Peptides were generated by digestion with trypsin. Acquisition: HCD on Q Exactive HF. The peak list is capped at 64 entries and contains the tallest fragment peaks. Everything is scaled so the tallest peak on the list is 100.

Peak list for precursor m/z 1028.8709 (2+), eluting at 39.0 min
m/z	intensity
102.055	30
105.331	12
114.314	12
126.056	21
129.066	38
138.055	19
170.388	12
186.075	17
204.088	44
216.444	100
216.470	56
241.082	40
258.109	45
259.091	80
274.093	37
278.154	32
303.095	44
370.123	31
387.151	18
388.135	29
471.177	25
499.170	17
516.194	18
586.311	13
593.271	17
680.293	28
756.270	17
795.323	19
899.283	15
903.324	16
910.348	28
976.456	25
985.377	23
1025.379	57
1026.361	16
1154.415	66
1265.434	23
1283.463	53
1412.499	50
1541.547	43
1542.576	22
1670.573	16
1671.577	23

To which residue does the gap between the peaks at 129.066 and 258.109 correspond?
The two peaks differ by 129.043; this matches glutamate (E), residue mass 129.043.

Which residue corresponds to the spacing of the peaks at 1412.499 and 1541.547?
Difference 129.048, in line with glutamate (E) (residue mass 129.043).

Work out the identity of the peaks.
- y2 +MK, 278.154
- y6, 680.293
- y7 +D, 795.323
- y8 +D, 910.348
- y9 +D, 1025.379
- y10 +E, 1154.415
- y11 +E, 1283.463
- y12 +E, 1412.499
- y13 +E, 1541.547
- b2 +GA, 129.066
- b3 +E, 258.109
- b4 +E, 387.151
- b5 +E, 516.194
- b8 +EEE, 903.324
- b7-H2O, 756.270
- internal EE-H2O, 241.082
- internal EE, 259.091
- internal EEE-H2O, 370.123
- internal EEE, 388.135
- immonium E, 102.055

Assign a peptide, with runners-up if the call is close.
GAEEEEEEEDDDSGEEMK
Confidence in the match: 99%

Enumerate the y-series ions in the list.
y2, y6, y7, y8, y9, y10, y11, y12 and y13.

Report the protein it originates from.
Dematin (DMTN, Q08495), residues 214 to 231.